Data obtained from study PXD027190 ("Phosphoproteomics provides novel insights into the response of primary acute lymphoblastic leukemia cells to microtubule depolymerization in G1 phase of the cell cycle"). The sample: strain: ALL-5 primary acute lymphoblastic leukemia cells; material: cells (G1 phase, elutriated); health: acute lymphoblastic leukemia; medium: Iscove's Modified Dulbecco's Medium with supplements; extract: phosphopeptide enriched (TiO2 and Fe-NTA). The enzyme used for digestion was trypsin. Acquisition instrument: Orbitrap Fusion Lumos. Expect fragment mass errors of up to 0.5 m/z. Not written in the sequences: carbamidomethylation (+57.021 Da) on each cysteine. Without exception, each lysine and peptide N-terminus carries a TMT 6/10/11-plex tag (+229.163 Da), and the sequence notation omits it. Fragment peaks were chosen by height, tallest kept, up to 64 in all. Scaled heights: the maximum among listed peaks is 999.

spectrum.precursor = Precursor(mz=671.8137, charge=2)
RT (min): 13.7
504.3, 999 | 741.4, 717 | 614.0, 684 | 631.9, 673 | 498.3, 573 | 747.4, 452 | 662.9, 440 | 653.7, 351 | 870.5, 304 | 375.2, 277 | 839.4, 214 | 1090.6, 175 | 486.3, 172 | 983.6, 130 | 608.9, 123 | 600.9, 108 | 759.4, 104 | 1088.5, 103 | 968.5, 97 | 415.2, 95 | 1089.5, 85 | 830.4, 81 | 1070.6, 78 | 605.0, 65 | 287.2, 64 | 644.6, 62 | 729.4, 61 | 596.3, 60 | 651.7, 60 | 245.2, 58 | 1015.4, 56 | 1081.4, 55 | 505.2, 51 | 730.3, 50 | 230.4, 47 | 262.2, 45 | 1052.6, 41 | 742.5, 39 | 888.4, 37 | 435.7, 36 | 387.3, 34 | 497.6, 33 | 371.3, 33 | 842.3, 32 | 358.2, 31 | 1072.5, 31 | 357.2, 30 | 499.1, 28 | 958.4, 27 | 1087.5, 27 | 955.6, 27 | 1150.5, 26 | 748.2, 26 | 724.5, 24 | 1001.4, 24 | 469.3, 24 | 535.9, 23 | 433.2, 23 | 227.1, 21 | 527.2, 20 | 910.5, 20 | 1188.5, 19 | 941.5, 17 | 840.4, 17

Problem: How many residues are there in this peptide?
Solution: The peptide has 9 residues.

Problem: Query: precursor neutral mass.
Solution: The m/z less the proton mass (1.00728), all multiplied by 2, is 1341.613 Da.

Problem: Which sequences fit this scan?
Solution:
1. GQT(+79.97)QDEISR (confidence 99%)

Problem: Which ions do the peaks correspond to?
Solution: {"245.2": "y2-NH3+", "262.2": "y2+", "287.2": "b1+", "357.2": "y3-H2O+", "358.2": "y3-NH3+", "375.2": "y3+", "387.3": "a2+", "415.2": "b2+", "486.3": "y4-H2O+", "498.3": "b3-H3PO4+", "504.3": "y4+", "505.2": "y4+ 13C", "596.3": "b3+", "662.9": "prec-H2O++", "724.5": "b4+", "729.4": "y6-H2O+", "741.4": "b5-H3PO4+", "742.5": "b5-H3PO4+ 13C", "747.4": "y6+", "748.2": "y6+ 13C", "830.4": "y7-H3PO4+", "839.4": "b5+", "840.4": "b5+ 13C", "870.5": "b6-H3PO4+", "958.4": "y8-H3PO4+", "968.5": "b6+", "983.6": "b7-H3PO4+", "1070.6": "b8-H3PO4+", "1081.4": "b7+", "1150.5": "b8-H2O+"}

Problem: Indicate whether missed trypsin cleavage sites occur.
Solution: No missed sites.

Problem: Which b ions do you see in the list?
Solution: b1, b2, b3, b4, b5, b6 and b7.

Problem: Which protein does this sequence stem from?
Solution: KH homology domain-containing protein 4 (KHDC4, Q7Z7F0), residues 123 to 131.

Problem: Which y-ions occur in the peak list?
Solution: y2, y3, y4 and y6.